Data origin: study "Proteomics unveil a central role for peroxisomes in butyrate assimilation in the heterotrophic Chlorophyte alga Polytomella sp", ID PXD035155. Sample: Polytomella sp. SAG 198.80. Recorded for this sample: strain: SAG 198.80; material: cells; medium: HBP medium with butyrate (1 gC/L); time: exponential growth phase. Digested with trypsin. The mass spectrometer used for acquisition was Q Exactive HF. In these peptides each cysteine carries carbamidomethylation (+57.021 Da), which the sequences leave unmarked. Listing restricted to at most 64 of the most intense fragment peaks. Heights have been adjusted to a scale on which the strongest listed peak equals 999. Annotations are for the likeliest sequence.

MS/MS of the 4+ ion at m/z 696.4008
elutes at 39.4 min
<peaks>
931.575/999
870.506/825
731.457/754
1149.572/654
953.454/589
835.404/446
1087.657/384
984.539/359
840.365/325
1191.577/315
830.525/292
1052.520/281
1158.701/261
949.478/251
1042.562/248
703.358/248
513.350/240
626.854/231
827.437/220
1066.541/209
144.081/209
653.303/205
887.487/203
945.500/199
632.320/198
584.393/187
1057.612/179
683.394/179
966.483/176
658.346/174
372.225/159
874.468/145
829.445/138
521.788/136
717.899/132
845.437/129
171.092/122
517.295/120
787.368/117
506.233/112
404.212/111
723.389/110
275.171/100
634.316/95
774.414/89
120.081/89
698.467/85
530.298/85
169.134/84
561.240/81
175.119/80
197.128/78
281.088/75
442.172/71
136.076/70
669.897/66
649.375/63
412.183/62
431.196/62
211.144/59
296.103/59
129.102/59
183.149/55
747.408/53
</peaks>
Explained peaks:
mz,ion
175.119,y1 +R
513.350,y4 +PLK
584.393,y5 +A
731.457,y6 +F
830.525,y7 +V
931.575,y8 +T
1087.657,y10 +GV
1158.701,y11 +A
197.128,b2 +VP
169.134,a2
506.233,PEHAA internal
120.081,imm(F)
Rank 1: VPPTLKPEHAAPLLCAGVTVFAPLKR 90%
Modified residues: only the fixed ones | Molecular formula: C129H212N34O32S | Theoretical neutral mass: 2781.5728 Da | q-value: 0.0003 | From protein: Enoyl reductase (ER) domain-containing protein (PPAR00522_LOCUS15430, A0A7S0VAU5) | Residues: 218-243 | Observed mass: 2781.574 Da | Order taken from the database: V1-P2, P3-C15, G17-V18, P23-K25